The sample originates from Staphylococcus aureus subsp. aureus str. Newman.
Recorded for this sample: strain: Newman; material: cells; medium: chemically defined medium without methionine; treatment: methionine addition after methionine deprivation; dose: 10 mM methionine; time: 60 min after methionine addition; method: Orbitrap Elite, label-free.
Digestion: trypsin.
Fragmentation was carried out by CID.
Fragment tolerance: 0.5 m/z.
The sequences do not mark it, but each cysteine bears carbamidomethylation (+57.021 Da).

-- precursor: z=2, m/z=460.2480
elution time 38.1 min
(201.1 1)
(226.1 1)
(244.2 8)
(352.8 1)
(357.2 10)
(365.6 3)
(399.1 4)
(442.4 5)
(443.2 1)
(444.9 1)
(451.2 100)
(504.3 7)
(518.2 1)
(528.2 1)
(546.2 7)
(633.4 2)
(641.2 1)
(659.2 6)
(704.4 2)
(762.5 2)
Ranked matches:
  QSAEFLPK - 0.99
Mods: none
Chemical formula: C42H66N10O13
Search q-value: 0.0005
From protein: Lipoprotein (NWMN_0782, A0A0H3K6X5)
Residues: 183-190
Organism: Staphylococcus aureus
Stretches of unproven order: Q1-S2, A3-E4, P7-K8
Peak identities:
* 244.2 = y2
* 357.2 = y3
* 399.1 = b4-NH3
* 451.2 = precursor-H2O++
* 504.3 = y4
* 546.2 = b5-NH3
* 659.2 = b6-NH3
* 704.4 = y6